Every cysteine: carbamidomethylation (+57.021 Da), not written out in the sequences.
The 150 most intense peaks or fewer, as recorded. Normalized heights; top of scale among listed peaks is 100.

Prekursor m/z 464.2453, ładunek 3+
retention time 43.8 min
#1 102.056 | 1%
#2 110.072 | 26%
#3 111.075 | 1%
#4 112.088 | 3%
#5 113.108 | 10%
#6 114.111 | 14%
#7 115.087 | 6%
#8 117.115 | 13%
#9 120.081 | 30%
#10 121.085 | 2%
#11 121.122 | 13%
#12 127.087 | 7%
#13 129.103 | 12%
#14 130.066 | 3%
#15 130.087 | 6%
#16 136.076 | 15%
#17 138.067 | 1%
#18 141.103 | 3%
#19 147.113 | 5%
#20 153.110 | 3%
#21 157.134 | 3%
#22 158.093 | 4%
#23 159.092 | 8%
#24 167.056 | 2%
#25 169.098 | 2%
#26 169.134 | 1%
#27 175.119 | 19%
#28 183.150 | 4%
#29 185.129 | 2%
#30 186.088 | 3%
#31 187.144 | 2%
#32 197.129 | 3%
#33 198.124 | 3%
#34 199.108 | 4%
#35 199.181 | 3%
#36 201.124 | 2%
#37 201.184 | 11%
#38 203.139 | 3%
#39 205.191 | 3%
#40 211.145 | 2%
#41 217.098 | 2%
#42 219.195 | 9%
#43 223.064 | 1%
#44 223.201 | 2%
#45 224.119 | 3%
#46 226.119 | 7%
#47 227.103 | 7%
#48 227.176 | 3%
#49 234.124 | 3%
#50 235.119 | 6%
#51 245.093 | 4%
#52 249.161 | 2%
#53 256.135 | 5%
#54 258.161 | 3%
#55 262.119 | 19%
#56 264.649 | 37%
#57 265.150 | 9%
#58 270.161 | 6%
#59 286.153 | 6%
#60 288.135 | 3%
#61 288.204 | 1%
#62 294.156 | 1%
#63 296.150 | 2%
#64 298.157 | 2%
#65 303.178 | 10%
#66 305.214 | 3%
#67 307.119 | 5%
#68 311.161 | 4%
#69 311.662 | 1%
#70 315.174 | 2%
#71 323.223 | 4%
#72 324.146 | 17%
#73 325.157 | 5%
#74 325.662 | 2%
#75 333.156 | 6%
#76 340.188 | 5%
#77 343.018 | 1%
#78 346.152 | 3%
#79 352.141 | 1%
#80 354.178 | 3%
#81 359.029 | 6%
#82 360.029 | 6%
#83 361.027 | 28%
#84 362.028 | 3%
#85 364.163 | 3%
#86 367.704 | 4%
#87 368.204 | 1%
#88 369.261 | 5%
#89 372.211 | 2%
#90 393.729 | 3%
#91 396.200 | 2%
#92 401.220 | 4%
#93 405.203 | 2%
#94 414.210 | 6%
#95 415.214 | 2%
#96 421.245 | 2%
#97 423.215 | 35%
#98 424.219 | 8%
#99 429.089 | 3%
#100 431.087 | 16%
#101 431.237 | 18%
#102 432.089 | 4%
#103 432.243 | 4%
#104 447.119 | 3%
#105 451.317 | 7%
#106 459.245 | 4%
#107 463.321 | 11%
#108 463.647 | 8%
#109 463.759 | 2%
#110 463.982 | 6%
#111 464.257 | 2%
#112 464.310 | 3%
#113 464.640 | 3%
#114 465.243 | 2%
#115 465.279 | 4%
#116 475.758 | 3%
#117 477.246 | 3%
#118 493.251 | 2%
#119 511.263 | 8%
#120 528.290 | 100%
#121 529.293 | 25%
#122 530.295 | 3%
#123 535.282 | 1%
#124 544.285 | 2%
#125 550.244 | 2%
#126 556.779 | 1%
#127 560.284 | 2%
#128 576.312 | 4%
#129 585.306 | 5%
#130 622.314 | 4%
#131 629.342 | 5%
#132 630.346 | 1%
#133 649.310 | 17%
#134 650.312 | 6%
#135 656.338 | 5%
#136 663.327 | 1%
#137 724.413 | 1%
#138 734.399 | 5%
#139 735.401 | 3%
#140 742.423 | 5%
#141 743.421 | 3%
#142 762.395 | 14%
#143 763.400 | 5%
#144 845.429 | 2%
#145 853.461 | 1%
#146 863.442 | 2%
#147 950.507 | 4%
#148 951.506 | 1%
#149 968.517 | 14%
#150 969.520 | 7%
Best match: VWHPELTPQQR
Confidence: 99%
PTMs: none | Molecular formula: C63H95N19O17 | Precursor mass error: -0.9 ppm | Matched intensity: 54% | Protein's organism: Homo sapiens | Precursor neutral mass: 1389.714 Da | Order not fixed by the main ion series: V1-W2, P4-E5
Marked peaks: immonium E = 102.06; immonium H = 110.07; immonium H isotope = 111.08; immonium R-NH3 = 112.09; y1-NH3 = 158.09; immonium W = 159.09; y1 = 175.12; int(PQ-CO) = 198.12; int(TP) = 199.11; int(PQ) = 226.12; int(PE) = 227.10; int(HP) = 235.12; y4-NH3^2 = 256.14; a2 = 258.16; y4^2 = 264.65; y4^2 isotope = 265.15; b2 = 286.15; int(WH-CO) = 296.15; y2 = 303.18; y5^2 = 315.17; int(WH) = 324.15; b5^2 = 325.16; b5^2 isotope = 325.66; int(PEL) = 340.19; int(HPE-H2O) = 346.15; int(PQQ) = 354.18; int(HPE) = 364.16; b3-H2O = 405.20; y3-NH3 = 414.21; y3-NH3 isotope = 415.21; b3 = 423.22; b3 isotope = 424.22; y3 = 431.24; y3 isotope = 432.24; y8-H2O^2 = 475.76; int(HPEL) = 477.25; y4-NH3 = 511.26; y4 = 528.29; y4 isotope = 529.29; y4 2nd isotope = 530.30; y9-H2O^2 = 544.29; int(WHPE) = 550.24; y5 = 629.34; y5 isotope = 630.35; b5 = 649.31; b5 isotope = 650.31; y6-H2O = 724.41; a6 = 734.40; a6 isotope = 735.40; y6 = 742.42; y6 isotope = 743.42; b6 = 762.40; b6 isotope = 763.40; b7-H2O = 845.43; y7-H2O = 853.46; b7 = 863.44; y8-H2O = 950.51; y8-H2O isotope = 951.51; y8 = 968.52; y8 isotope = 969.52

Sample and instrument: The biological material was derived from Homo sapiens. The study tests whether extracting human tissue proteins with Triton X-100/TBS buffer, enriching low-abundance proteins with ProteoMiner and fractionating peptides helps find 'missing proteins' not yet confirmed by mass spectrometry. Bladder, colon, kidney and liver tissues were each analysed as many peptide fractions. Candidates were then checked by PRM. Sample details: material: kidney tissue; method: LC-MS/MS, Q Exactive HF. Fragmentation | HCD.